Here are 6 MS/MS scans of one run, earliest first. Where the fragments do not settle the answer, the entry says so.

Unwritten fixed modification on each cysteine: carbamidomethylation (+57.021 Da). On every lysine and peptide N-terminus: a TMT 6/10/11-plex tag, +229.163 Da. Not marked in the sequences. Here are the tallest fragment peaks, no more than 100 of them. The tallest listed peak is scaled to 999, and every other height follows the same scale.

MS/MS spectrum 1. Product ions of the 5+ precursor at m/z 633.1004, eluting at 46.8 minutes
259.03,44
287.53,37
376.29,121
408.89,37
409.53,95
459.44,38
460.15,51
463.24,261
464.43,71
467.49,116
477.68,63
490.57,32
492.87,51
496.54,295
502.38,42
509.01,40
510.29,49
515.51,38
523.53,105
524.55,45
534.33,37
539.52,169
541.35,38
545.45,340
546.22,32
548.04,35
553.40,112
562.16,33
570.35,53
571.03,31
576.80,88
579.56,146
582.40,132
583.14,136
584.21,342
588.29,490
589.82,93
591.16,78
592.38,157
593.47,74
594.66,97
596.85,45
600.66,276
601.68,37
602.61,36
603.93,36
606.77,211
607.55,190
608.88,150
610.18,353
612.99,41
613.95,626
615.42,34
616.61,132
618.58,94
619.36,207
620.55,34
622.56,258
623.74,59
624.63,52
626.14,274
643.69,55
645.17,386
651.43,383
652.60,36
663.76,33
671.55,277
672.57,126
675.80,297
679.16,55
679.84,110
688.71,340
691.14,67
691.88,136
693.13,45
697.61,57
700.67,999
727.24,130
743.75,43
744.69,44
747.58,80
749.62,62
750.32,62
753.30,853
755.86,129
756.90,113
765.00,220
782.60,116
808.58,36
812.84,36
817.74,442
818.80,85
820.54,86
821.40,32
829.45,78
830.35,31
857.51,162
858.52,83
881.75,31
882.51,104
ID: EKAEEEGGSEEEGSDRS(ph)PQESK
Reliability: 85%
Next best: EKAEEEGGSEEEGS(ph)DRSPQESK - 10%
What each peak is under the best match: {"376.29": "y1", "463.24": "y2", "464.43": "y2 isotope", "523.53": "b5++", "588.29": "b6++", "592.38": "y3", "593.47": "y3 isotope", "613.95": "precursor-H3PO4^5", "616.61": "b7++", "645.17": "b8++", "651.43": "y10-H3PO4++", "688.71": "b9++ or a2", "753.30": "b10++", "765.00": "y11++", "817.74": "b11++ or y5"}

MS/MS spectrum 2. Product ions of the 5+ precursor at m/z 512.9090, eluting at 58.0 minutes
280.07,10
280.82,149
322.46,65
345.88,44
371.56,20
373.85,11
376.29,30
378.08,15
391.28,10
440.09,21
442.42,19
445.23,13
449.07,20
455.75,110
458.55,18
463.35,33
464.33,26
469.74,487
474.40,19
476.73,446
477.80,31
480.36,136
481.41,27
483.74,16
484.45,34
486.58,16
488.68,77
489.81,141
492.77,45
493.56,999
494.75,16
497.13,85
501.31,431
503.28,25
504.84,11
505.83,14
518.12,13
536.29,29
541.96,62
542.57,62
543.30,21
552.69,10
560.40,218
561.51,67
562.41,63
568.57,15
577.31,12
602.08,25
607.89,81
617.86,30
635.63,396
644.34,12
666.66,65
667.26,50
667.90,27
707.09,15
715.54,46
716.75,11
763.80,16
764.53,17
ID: KGPPVPPPPKHT(ph)PSK
Reliability: 99%
What each peak is: {"280.82": "y3++", "376.29": "y1", "463.35": "y2", "469.74": "b5++", "493.56": "precursor-H3PO4^5", "560.40": "y3", "561.51": "y3 isotope", "617.86": "y7-H3PO4++"}

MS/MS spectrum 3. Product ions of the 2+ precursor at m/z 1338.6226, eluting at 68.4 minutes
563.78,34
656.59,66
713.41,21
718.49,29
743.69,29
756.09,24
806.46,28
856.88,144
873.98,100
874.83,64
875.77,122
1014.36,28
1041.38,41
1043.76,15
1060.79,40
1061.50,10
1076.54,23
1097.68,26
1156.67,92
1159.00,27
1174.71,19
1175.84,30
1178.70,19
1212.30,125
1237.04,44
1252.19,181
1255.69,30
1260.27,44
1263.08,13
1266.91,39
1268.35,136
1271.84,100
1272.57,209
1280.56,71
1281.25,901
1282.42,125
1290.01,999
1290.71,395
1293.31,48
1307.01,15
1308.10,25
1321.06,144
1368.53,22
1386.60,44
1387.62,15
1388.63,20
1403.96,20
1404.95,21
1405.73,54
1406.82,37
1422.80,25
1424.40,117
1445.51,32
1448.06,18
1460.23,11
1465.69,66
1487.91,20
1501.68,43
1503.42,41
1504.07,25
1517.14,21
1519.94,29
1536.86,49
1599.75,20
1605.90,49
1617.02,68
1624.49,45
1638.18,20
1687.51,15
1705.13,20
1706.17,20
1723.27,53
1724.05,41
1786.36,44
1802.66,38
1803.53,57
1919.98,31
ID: TAKDS(ph)DDDDDVTVTVDRDR
Reliability: 80%
Next best: T(ph)AKDSDDDDDVTVTVDRDR - 5%
What each peak is under the best match: {"856.88": "b4-H2O", "1060.79": "y9", "1156.67": "b6", "1175.84": "y10", "1271.84": "b7", "1272.57": "y11-H2O", "1290.01": "precursor-H3PO4++", "1290.71": "y11", "1386.60": "b8", "1387.62": "b8 isotope", "1403.96": "b9-H3PO4", "1404.95": "b9-H3PO4 isotope", "1405.73": "y12", "1406.82": "y12 isotope", "1501.68": "b9", "1599.75": "b10-NH3"}

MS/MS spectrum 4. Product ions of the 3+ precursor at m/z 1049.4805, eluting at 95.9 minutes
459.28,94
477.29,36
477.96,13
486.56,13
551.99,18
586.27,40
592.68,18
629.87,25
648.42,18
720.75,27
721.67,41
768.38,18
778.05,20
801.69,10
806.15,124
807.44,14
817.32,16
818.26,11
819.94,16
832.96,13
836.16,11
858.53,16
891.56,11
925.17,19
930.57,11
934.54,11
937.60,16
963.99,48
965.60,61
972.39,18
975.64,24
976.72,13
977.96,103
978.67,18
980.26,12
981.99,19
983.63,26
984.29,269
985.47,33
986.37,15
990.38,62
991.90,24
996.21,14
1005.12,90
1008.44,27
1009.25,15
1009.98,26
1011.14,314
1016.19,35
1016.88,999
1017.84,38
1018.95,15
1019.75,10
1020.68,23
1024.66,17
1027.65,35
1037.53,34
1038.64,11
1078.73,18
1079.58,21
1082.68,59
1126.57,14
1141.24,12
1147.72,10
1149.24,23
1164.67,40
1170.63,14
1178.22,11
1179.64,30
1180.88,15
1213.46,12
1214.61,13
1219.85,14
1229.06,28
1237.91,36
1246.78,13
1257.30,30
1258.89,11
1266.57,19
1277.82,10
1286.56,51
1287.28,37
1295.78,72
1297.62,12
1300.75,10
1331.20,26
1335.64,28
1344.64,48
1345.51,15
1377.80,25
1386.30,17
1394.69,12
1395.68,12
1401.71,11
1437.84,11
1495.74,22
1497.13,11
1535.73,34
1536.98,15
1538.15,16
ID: NDGVKES(ph)S(ph)ESTNTTIEDEDTK
Reliability: 30%
Next best: NDGVKES(ph)SES(ph)TNTTIEDEDTK - 25%; NDGVKESS(ph)ES(ph)TNTTIEDEDTK - 20%; NDGVKES(ph)SEST(ph)NTTIEDEDTK - 5%
What each peak is under the best match: {"459.28": "b2", "477.29": "y2", "965.60": "y6", "984.29": "b13++", "1016.88": "precursor-H3PO4+++", "1164.67": "b17-H3PO4++", "1179.64": "y8", "1229.06": "b18-H3PO4++", "1286.56": "b19-H3PO4++", "1295.78": "y19-H3PO4++", "1344.64": "y19++", "1495.74": "y11"}

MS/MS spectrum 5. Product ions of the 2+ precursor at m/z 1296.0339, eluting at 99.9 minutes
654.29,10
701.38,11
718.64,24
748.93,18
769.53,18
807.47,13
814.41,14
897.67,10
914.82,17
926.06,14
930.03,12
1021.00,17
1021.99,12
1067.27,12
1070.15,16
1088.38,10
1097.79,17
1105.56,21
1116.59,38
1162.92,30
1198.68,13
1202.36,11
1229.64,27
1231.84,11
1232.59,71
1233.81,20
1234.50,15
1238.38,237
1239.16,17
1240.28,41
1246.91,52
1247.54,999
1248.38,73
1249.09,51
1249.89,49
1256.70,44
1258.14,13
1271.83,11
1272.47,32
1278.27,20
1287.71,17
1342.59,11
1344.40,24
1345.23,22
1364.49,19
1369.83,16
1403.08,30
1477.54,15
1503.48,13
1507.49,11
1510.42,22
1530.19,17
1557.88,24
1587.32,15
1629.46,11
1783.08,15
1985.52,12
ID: AGPLGGSS(ph)YEEEEEEEGGGGGER
Reliability: 30%
Next best: AGPLGGSSY(ph)EEEEEEEGGGGGER - 20%; AGPLGGS(ph)SYEEEEEEEGGGGGER - 5%
What each peak is under the best match: {"718.64": "y8", "1105.56": "y11", "1247.54": "precursor-H3PO4++"}

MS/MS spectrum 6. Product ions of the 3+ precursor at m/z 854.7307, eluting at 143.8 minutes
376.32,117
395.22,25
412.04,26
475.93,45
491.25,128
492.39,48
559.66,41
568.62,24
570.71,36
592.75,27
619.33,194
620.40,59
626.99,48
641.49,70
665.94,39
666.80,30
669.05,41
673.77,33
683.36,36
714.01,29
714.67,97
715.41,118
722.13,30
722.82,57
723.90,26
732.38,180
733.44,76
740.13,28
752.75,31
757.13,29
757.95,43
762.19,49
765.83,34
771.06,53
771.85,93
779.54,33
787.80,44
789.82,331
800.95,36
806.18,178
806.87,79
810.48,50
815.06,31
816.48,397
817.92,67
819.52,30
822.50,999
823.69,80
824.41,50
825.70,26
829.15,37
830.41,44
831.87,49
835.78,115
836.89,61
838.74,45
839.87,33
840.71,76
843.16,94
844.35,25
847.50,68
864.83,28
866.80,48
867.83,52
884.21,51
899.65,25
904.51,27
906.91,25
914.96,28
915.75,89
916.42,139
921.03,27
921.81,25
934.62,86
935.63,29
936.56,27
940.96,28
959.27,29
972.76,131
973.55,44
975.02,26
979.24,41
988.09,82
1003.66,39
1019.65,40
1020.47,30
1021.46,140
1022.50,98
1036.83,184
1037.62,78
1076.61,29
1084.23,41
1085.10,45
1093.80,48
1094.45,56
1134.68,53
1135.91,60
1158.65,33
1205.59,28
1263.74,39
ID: SRS(ph)LS(ph)ESYELSSDLQDK
Reliability: 30%
Next best: S(ph)RSLS(ph)ESYELSSDLQDK - 20%; S(ph)RS(ph)LSESYELSSDLQDK - 10%; SRSLS(ph)ES(ph)YELSSDLQDK - 10%
What each peak is under the best match: {"376.32": "y1", "491.25": "y2", "492.39": "y2 isotope", "619.33": "y3", "620.40": "y3 isotope", "665.94": "b9-H3PO4++", "714.67": "b9++", "715.41": "y4-NH3", "732.38": "y4", "733.44": "y4 isotope", "765.83": "b11-H3PO4++", "847.50": "y5", "915.75": "b13++", "934.62": "y6", "935.63": "y6 isotope", "972.76": "b14++", "1021.46": "y7", "1022.50": "y7 isotope", "1134.68": "y8"}

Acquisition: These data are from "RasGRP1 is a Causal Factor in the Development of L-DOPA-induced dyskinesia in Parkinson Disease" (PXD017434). Sample from Mus musculus. The study asks how striatal RasGRP1 contributes to L-DOPA-induced dyskinesia in a 6-hydroxydopamine lesioned mouse model of Parkinson disease. Striatum from wild type and RasGRP1 knockout mice treated with L-DOPA was analysed by TMT-labelled phosphoproteomics, with both genotypes multiplexed in each plex. Recorded for this sample: material: striatum; treatment: L-DOPA; extract: phosphopeptide enrichment (Fe-NTA). Enzymatic digestion was performed using trypsin. Which instrument and fragmentation? Orbitrap Fusion and CID. Fragments were measured at unit resolution, so match them within 0.5 m/z.